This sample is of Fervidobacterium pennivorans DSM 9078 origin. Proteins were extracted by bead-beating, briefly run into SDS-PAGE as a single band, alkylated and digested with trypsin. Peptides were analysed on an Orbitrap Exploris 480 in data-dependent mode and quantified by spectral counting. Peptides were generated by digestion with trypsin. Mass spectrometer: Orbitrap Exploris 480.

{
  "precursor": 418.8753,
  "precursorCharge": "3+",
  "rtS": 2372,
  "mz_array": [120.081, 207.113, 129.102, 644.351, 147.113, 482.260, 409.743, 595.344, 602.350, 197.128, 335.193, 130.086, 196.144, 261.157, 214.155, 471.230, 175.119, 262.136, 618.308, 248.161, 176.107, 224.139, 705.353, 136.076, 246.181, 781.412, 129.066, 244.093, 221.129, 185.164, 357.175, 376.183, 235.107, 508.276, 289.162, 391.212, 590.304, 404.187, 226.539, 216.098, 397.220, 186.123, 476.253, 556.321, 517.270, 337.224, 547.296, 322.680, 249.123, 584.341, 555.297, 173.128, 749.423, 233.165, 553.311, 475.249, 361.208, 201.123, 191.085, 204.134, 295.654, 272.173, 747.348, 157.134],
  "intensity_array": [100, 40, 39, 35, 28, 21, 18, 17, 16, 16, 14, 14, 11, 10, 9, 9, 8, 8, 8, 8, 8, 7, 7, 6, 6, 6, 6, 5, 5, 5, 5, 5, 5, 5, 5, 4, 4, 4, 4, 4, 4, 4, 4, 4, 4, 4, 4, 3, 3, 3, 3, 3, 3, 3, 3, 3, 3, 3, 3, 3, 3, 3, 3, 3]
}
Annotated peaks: imm(F) = 120.081; y1-H2O = 129.102; y1 = 147.113; y1-NH3 = 130.086; b5 = 471.230; y4 = 508.276; y3 = 361.208; b7 = 747.348
Proposed peptide: ERGAGFEFVDK
Match probability: 0.85
Mods: none | Formula: C56H83N15O18 | Precursor error: +0.0 ppm | Backbone bonds with an ion: 4 of 10 | Protein: Elongation factor G (Ferpe_0029, H9U9J8) | Residues: 501-511 | Species: Fervidobacterium pennivorans | Peptide ends: one end was not made by the enzyme | Order not shown by the fragments: E1-G5, F6-E7, V9-D10